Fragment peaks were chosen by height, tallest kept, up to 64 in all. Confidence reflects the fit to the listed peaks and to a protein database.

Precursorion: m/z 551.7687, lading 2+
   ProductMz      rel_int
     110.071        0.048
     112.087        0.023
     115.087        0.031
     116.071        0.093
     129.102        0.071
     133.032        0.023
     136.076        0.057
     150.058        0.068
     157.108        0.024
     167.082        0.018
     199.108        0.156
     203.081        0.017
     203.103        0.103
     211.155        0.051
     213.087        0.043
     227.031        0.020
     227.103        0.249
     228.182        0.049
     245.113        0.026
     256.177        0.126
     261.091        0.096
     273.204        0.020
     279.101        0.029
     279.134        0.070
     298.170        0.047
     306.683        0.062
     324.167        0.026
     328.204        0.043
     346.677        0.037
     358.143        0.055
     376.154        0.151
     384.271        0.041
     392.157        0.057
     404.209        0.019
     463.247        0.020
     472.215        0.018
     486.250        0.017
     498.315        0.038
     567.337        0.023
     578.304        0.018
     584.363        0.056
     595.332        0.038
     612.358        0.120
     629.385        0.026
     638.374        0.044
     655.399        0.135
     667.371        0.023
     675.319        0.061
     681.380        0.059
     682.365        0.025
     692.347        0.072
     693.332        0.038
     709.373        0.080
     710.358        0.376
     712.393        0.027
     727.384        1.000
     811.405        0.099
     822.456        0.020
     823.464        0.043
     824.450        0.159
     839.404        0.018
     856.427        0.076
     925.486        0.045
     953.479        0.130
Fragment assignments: y1 = 150.058, y2 = 279.101, y3 = 376.154, b2 = 256.177, b3 = 384.271, b4 = 498.315, b5 = 612.358, b5++ = 306.683, b6 = 727.384, b8 = 953.479, y2-H2O = 261.091, y3-H2O = 358.143, b5-NH3 = 595.332, b5-NH3++ = 298.170, b6-H2O = 709.373, b6-NH3 = 710.358, b7-NH3++ = 404.209, a2 = 228.182, a5 = 584.363, a8 = 925.486, internal PE-CO = 199.108, internal DP = 213.087, internal PE = 227.103, internal KNND = 472.215, Imm-R-NH3 = 112.087
Candidate peptides: {"RVKNNDPEM": 0.99}
Modifications: none; Molecular formula: C44H75N15O16S; Precursor error: -0.8 ppm; Share of listed intensity explained: 63%; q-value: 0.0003; Protein: Leiomodin-1 (LMOD1, P29536); Species: Homo sapiens

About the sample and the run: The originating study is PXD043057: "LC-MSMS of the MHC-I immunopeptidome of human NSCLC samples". Organism: Homo sapiens. Conditions of this sample: material: lung tumor tissue; clinical group: non-small cell lung carcinoma; extract: MHC class I immunoprecipitation (W6/32), eluted peptides. Undigested sample; no protease applied. Instrument of acquisition: orbitrap.